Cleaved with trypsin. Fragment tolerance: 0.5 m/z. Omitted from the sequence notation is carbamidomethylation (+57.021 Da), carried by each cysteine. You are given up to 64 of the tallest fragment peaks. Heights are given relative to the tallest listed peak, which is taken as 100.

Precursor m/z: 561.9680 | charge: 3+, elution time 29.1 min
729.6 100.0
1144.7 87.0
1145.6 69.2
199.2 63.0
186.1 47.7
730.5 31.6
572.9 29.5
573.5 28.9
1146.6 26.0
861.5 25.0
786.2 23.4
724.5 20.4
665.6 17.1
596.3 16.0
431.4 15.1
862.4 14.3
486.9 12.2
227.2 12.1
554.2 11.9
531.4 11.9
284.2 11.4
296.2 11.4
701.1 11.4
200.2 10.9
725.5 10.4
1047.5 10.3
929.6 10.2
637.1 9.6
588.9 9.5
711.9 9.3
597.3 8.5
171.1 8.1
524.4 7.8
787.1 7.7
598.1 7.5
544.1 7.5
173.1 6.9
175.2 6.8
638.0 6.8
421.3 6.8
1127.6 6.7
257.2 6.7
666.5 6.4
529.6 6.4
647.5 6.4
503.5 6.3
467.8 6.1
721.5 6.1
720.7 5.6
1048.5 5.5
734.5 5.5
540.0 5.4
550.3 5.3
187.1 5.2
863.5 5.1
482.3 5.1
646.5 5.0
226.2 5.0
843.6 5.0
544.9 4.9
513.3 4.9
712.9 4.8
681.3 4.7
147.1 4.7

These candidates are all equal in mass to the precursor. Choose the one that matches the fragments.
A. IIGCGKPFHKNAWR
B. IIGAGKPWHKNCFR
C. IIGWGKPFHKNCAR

Final answer: B, IIGAGKPWHKNCFR.

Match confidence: near certain
Fragment matches: y12 2+ = 729.6; y8 = 1144.7; y8 isotope = 1145.6; a2 = 199.2; y8 2+ = 572.9; y6 = 861.5; y13 2+ = 786.2; y5 = 724.5; y10 2+ = 665.6; y4 = 596.3; y6 2+ = 431.4; y6 isotope = 862.4; y12 3+ = 486.9; b2 = 227.2; b3 = 284.2; y11 2+ = 701.1; y5 isotope = 725.5; y7 = 1047.5; y9 2+ = 637.1; y1 = 175.2; y8-NH3 = 1127.6; y7 isotope = 1048.5; y3 = 482.3